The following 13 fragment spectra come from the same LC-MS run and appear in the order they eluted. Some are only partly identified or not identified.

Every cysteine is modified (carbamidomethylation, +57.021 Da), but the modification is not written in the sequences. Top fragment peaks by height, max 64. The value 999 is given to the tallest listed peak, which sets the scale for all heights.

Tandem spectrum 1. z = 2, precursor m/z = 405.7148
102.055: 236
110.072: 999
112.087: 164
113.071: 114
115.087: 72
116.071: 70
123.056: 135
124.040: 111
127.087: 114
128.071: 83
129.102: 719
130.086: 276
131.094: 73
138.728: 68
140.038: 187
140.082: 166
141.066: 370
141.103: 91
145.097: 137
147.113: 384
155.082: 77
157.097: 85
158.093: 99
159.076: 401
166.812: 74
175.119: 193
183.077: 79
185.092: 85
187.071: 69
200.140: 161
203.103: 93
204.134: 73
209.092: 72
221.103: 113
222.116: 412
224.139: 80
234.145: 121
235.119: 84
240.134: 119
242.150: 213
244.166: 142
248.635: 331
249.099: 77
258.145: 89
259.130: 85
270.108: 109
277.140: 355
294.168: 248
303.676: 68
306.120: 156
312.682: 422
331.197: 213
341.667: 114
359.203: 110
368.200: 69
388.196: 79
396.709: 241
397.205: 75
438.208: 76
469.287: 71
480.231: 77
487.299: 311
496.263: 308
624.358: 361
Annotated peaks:
147.113: y1 +K
234.145: y2 +S
331.197: y3 +P
487.299: y4 +R
624.358: y5 +H
312.682: y5^2+
187.071: b2 +GE
480.231: b4 +HR
129.102: y1-H2O
130.086: y1-NH3
469.287: y4-H2O
303.676: y5-H2O^2+
368.200: y6-H2O^2+
306.120: b3-H2O
159.076: a2
396.709: precursor-H2O^2+
397.205: precursor-NH3^2+
102.055: immonium E
110.072: immonium H
112.087: immonium R-NH3
Suggested sequence: GEHRPSK
Reliability: highly likely

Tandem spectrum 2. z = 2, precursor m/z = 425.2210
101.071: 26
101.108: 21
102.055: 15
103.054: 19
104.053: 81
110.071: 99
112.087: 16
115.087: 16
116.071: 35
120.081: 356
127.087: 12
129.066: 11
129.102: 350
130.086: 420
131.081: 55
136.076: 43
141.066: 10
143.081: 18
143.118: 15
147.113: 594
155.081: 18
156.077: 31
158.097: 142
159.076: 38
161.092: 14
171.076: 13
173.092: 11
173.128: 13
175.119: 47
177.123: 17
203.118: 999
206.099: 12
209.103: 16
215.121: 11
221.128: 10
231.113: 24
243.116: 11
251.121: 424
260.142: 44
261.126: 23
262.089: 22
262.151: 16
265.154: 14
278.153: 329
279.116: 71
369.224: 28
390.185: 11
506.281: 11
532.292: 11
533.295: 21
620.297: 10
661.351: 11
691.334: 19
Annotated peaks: none made
Suggested sequence: unknown

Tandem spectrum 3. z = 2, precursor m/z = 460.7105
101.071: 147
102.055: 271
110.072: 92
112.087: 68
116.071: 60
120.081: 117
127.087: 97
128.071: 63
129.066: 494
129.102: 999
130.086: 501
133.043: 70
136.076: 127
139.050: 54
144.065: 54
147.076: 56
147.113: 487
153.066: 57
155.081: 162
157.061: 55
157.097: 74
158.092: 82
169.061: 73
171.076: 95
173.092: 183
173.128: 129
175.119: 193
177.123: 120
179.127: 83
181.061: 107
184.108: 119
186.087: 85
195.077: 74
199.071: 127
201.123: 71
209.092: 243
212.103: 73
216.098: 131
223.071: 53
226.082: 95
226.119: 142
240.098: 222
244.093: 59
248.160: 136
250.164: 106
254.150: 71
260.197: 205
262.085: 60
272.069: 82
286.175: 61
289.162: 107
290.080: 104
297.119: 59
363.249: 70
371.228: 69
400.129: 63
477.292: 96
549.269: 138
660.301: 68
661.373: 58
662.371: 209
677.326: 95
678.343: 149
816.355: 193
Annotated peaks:
147.113: y1 +K
260.197: y2 +I
549.269: y4 +CE
677.326: y5 +Q
244.093: b2 +NE
129.102: y1-H2O
130.086: y1-NH3
371.228: y3-H2O
660.301: y5-NH3
226.082: b2-H2O
216.098: a2
101.071: immonium Q
102.055: immonium E
133.043: immonium C(cam)
Suggested sequence: NEQCEIK
Reliability: about even

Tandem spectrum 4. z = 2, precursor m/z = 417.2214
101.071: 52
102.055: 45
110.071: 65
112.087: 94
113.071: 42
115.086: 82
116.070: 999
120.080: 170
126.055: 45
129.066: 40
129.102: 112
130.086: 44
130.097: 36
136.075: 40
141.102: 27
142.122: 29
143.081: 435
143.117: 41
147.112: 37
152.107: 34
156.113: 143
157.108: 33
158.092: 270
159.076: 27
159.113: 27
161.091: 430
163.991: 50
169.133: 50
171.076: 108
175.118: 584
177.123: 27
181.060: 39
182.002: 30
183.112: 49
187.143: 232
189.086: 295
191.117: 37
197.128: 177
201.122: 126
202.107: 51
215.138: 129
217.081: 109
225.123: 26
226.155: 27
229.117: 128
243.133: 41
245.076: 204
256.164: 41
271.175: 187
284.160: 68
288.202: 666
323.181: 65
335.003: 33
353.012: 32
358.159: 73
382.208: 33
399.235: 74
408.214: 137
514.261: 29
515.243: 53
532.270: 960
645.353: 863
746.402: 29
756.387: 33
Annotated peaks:
175.118: y1 +R
288.202: y2 +L
532.270: y4 +DE
645.353: y5 +I
323.181: y5^2+
746.402: y6 +T
189.086: b2 +ST
157.108: y1-H2O
158.092: y1-NH3
271.175: y2-NH3
399.235: y3-H2O
514.261: y4-H2O
515.243: y4-NH3
171.076: b2-H2O
284.160: b3-H2O
161.091: a2
408.214: precursor-H2O^2+
187.143: int(TI-CO)
197.128: int(TI-H2O)
201.122: int(ID-CO)
215.138: int(TI)
217.081: int(DE-CO)
225.123: int(EL-H2O)
229.117: int(ID)
243.133: int(EL)
245.076: int(DE)
358.159: int(IDE)
102.055: immonium E
112.087: immonium R-NH3
Suggested sequence: STIDELR
Reliability: highly likely

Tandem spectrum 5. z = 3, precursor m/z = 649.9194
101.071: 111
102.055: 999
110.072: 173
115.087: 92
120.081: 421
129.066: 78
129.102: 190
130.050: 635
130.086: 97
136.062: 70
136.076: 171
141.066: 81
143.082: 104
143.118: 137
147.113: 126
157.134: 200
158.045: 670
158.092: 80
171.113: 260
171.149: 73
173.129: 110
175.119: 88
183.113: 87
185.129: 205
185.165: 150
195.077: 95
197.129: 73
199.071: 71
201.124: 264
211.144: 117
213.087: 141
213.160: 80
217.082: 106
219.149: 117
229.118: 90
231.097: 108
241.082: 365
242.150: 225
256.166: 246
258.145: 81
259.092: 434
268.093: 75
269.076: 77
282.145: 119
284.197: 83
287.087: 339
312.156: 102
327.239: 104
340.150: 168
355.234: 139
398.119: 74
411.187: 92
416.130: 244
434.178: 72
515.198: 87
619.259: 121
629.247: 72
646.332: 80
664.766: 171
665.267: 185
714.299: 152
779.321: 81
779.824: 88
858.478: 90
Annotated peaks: none made
Suggested sequence: none found

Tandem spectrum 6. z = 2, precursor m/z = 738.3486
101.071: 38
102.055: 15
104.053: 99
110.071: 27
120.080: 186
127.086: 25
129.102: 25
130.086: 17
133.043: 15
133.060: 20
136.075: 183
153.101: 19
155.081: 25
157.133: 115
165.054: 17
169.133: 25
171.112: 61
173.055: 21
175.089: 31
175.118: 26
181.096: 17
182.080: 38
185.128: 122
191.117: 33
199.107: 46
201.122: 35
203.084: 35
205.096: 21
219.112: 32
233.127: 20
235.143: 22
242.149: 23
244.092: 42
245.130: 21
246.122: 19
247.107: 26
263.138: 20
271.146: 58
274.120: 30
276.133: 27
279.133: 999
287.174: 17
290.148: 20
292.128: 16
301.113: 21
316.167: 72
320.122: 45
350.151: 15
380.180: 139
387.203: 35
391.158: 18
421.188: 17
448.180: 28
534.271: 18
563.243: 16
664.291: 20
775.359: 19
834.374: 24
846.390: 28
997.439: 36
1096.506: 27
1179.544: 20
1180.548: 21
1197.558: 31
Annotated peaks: none made
Suggested sequence: unassigned

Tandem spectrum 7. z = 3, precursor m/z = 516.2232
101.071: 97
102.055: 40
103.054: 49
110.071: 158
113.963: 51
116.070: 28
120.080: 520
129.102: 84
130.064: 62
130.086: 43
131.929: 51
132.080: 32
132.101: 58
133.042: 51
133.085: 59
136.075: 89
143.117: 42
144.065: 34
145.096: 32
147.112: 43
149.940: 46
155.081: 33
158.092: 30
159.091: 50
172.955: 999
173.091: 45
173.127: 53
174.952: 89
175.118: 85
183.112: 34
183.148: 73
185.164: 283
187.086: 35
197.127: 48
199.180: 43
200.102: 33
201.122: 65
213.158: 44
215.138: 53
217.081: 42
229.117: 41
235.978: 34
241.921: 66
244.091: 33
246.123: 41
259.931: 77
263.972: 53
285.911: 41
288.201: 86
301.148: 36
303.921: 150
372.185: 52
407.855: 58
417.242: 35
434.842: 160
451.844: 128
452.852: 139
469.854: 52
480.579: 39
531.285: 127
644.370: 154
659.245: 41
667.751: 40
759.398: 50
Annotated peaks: none made
Suggested sequence: no reliable match

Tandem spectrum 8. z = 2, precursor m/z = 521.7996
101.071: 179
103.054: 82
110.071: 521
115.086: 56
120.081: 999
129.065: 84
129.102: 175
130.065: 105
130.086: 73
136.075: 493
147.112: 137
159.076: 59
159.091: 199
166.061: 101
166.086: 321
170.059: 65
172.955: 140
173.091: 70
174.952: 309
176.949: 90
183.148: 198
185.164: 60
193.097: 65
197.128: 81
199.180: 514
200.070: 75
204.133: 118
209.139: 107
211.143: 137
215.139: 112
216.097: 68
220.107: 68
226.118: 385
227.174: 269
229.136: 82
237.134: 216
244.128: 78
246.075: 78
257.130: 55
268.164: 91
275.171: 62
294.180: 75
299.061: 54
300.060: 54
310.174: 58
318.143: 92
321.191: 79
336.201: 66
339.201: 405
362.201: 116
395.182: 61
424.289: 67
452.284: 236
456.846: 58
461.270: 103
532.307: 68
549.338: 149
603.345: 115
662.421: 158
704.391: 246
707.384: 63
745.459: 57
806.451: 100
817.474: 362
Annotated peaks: none made
Suggested sequence: not identified
Several fragments fit a peptide of similar m/z: LLLTAAVSAGK [z=2] - y1 147.112, y2 204.133, b2 227.174, y3 275.171, y4 362.201, y5 461.270, y6 532.307, y7 603.345, y8 704.391, y9 817.474

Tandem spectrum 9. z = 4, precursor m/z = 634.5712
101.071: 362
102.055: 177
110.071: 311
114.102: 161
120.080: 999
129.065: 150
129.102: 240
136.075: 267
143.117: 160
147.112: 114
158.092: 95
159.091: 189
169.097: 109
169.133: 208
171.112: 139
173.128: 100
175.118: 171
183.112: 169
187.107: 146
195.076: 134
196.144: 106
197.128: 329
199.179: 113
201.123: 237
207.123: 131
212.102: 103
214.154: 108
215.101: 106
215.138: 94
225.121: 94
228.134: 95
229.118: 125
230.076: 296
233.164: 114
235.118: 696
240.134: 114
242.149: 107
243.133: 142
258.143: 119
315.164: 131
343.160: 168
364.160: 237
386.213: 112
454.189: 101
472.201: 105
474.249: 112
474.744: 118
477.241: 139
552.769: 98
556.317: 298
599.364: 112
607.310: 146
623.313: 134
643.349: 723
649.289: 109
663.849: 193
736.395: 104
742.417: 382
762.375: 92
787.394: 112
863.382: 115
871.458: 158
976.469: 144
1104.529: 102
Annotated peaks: none made
Suggested sequence: no reliable match

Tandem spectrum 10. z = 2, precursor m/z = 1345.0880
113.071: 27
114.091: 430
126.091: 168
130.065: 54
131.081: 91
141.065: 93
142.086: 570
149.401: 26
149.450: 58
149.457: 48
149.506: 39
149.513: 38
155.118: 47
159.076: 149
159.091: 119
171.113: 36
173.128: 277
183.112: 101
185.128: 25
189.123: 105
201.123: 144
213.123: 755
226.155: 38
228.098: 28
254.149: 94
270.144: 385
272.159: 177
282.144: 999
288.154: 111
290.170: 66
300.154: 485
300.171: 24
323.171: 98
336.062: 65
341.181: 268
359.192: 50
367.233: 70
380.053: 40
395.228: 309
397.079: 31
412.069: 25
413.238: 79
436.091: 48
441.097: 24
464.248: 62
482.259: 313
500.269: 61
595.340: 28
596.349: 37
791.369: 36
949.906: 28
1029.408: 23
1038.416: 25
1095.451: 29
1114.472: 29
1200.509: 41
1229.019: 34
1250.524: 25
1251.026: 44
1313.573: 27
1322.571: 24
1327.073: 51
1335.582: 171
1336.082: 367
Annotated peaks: none made
Suggested sequence: not identified

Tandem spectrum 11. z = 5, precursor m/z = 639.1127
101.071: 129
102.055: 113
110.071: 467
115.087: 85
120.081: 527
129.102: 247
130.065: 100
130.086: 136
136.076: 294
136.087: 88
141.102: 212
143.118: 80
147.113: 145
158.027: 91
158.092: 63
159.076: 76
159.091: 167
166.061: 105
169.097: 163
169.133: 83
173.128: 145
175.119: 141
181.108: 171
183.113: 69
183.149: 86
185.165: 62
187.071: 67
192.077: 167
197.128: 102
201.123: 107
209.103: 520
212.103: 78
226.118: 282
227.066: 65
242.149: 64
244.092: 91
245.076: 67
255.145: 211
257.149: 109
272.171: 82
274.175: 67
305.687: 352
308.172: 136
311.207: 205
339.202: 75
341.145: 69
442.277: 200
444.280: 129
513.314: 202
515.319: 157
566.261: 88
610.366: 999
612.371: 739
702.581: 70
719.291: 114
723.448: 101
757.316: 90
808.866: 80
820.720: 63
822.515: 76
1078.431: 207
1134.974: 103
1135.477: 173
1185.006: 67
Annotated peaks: none made
Suggested sequence: unidentified

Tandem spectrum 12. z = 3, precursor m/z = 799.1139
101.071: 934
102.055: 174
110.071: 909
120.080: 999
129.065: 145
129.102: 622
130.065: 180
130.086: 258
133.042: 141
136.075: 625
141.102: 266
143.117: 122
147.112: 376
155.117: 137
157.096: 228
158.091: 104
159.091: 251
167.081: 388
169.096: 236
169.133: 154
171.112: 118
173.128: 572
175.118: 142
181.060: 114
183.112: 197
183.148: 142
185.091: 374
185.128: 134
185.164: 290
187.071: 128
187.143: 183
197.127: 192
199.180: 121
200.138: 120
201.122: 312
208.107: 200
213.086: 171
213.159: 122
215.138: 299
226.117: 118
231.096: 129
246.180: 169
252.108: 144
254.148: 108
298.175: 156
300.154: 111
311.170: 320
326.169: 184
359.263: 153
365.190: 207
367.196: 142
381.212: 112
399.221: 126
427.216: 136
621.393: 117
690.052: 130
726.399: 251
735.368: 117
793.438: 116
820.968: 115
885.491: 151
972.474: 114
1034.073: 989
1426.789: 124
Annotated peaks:
147.112: y1 +K
246.180: y2 +V
359.263: y3 +L
621.393: y5 +YV
1426.789: y12
820.968: y14^2+ +TL
885.491: y15^2+ +E
1034.073: y18^2+ +PSI
201.122: b2 +IS
129.102: y1-H2O
130.086: y1-NH3
183.112: b2-H2O
311.170: b3-H2O
173.128: a2
793.438: precursor-NH3^3+
298.175: int(PSI)
365.190: int(LNH)
427.216: int(PSIE)
101.071: immonium Q
102.055: immonium E
110.071: immonium H
136.075: immonium Y
Suggested sequence: ISQPSIETLAEQLNHIYVLVK
Reliability: highly likely

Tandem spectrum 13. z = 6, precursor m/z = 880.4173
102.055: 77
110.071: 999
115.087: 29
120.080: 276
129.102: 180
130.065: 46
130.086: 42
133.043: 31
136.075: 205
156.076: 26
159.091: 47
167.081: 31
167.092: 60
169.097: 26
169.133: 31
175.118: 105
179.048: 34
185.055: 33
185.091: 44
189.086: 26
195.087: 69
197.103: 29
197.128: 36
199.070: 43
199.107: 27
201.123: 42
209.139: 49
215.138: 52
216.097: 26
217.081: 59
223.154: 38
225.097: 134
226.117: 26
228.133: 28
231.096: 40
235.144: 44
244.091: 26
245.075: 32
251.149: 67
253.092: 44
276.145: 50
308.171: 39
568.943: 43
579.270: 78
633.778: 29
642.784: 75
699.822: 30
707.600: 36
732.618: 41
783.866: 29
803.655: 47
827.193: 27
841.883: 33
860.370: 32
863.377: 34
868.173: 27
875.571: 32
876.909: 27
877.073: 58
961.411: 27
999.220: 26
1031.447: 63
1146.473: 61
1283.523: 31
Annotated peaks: none made
Suggested sequence: none found

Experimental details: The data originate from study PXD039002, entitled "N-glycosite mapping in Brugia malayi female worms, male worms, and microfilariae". Taxonomy: Brugia malayi. The proteins had been digested by trypsin. Run on Q Exactive, fragmented with HCD.